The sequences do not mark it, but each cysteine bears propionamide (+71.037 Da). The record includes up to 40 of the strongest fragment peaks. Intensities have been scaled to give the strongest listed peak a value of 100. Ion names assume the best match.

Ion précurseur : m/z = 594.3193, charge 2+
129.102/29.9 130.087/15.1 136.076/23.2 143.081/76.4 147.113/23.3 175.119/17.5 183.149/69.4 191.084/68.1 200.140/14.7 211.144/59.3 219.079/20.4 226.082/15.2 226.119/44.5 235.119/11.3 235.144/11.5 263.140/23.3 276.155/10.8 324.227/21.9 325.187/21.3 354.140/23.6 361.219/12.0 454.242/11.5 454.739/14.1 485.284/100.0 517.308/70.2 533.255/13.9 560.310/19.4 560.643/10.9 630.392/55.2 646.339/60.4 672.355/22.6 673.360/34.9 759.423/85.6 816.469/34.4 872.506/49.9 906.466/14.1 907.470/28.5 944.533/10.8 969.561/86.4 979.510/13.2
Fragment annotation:
* 147.113 = y1+ +K
* 276.155 = y2+ +E
* 533.255 = y4+ +QE
* 646.339 = y5+ +L
* 759.423 = y6+ +I
* 872.506 = y7+ +L
* 969.561 = y8+ +P
* 485.284 = y8++
* 219.079 = b2+ +SM
* 129.102 = y1-H2O+
* 130.087 = y1-NH3+
* 191.084 = a2+
* 324.227 = int. PLI
Best candidate: SMPLILQEEK, 99%
Modified residues: none | Mass error: -2.3 ppm | Explained intensity: 43% | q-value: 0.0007 | Source protein: Dystroglycan 1 (Dag1, Q62165) | Location: 812-821 | Taxon: Mus musculus | Cleavage: one end was not made by the enzyme

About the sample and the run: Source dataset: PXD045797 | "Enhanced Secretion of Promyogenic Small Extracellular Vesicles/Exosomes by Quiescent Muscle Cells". The sample originates from Mus musculus. Sample details: strain: C2C12A2 myoblast subclone; material: small extracellular vesicles (exosomes) from culture supernatant; extract: ultracentrifugation exosome pellet, SDS-PAGE in-gel trypsin digest. Digested with trypsin. Acquisition: HCD on Orbitrap Exploris 240.